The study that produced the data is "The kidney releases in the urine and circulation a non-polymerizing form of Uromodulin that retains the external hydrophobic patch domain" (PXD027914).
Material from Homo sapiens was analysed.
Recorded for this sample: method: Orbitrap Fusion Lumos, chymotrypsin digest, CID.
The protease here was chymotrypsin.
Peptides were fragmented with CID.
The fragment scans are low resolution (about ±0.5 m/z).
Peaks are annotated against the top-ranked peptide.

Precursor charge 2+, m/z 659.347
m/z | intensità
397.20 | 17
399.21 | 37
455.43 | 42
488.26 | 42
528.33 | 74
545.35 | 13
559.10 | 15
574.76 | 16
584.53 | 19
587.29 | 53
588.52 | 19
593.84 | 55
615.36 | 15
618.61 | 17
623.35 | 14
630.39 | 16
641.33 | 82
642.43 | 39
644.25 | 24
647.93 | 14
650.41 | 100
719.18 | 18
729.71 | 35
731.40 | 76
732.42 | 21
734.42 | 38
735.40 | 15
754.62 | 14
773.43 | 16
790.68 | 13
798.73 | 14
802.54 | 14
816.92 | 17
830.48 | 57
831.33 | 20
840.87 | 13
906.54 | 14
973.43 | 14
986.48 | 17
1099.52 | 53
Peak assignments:
y7: 731.40
y8: 830.48
y10++: 545.35
b5: 587.29
b6: 644.25
b9: 986.48
b10: 1099.52
b11++: 593.84
b4 or y4: 488.26
prec-H2O++: 650.41
y7 isotope: 732.42
y8 isotope: 831.33
Assignment: DLC[Carbamidomethyl]VVGGERLSL
Confidence: 99%
Runners-up: -
Modified residues: carbamidomethylation on C3; Chemical formula: C55H96N16O19S; Theoretical neutral mass: 1316.6758 Da; Bond coverage: 7 of 11; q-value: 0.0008; Source protein: IgGFc-binding protein (FCGBP, Q9Y6R7); Observed mass: 1316.679 Da; Order not fixed by the main ion series: D1-L2, C3-V4, G7-R9